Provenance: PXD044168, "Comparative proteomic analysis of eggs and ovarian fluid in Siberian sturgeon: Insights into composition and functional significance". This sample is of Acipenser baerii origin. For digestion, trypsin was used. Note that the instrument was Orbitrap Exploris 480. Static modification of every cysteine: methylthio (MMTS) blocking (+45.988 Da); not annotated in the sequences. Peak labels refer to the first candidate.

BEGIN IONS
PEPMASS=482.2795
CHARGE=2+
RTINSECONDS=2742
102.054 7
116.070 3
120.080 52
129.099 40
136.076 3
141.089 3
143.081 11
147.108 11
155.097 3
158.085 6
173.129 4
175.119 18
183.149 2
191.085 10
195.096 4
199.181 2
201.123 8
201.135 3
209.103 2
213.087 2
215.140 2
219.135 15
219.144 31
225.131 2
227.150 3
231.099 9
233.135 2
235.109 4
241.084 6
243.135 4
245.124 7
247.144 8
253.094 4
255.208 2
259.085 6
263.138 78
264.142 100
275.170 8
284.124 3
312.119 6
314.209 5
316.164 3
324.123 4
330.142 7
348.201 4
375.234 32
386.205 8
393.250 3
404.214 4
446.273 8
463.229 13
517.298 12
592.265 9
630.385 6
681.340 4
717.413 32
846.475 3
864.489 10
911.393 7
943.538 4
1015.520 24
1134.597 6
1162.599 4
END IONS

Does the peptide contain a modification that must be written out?
Negative.

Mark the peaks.
275.170  y2
404.214  y3
517.298  y4
630.385  y5
717.413  y6
864.489  y7
247.144  b2
386.205  y3-H2O
846.475  y7-H2O
316.164  b3-H2O
314.209  internal SIL
102.054  immonium E
120.080  immonium F

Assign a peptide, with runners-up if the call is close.
VFSILEQK
P(correct): 0.99

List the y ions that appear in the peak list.
y2, y3, y4, y5, y6 and y7.

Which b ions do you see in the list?
b2.

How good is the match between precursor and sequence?
Calculation gives m/z 482.2791, hence an error of +0.8 ppm.